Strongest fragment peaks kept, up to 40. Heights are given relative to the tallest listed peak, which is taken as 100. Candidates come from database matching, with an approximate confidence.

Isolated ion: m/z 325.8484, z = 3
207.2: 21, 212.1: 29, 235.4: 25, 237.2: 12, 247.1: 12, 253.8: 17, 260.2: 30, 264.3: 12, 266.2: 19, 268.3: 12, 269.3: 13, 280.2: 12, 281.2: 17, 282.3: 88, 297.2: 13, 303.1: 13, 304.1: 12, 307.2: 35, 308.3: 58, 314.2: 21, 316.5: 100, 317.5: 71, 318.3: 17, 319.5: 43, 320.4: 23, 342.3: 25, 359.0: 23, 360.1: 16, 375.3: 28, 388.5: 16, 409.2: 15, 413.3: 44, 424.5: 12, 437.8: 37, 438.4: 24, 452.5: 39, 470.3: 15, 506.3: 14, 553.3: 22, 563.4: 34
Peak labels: y2 (260.2) | y3 (375.3) | y4 (506.3) | y5 (563.4) | y5(2+) (282.3) | y9(2+) (424.5) | b4 (342.3) | b5 (413.3) | b5(2+) (207.2) | b6 (470.3) | b8(2+) (359.0)
Peptide: KAAAAGMDIK
Estimated probability: 99%
Error: +1.5 ppm
Cleavages seen: 6 of 9
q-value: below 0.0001
Neutral mass: 974.523 Da
Residues the ladder does not order: I9-K10

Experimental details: The study's record names Bathymodiolus thermophilus and Bathymodiolus azoricus. Experimental condition: material: gill tissue. Protein cleavage by trypsin. Fragment masses are of low resolution, good to about 0.5 m/z.